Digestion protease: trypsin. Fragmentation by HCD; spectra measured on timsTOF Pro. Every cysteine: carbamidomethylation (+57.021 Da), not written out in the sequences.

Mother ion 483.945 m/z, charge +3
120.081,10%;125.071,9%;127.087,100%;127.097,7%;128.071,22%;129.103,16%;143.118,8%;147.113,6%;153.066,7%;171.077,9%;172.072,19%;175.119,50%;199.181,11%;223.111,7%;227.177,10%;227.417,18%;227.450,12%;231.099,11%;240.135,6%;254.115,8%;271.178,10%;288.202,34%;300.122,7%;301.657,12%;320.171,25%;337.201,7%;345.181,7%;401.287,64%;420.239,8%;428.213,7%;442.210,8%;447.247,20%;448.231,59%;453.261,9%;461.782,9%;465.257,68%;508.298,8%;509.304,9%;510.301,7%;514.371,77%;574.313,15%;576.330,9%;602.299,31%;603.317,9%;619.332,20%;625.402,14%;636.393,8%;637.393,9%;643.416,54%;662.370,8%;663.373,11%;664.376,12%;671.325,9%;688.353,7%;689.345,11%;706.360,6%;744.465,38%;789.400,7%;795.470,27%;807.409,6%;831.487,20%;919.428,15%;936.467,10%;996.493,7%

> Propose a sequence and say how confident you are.
RYQK[Carbamyl]STELLIR
ID confidence: strong, 90%

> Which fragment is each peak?
175.119: y1 +R
288.202: y2 +I
401.287: y3 +L
514.371: y4 +L
643.416: y5 +E
744.465: y6 +T
831.487: y7 +S
320.171: b2 +RY
448.231: b3 +Q
619.332: b4 +K[Carbamyl]
706.360: b5 +S
807.409: b6 +T
936.467: b7 +E
271.178: y2-NH3
625.402: y5-H2O
602.299: b4-NH3
301.657: b4-NH3^2+
688.353: b5-H2O
689.345: b5-NH3
789.400: b6-H2O
919.428: b7-NH3
420.239: a3
199.181: internal LL-CO
227.177: internal LL
231.099: internal TE

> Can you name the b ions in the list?
b2, b3, b4, b5, b6 and b7.

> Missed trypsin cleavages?
Missed cleavage count: 1; located after R1.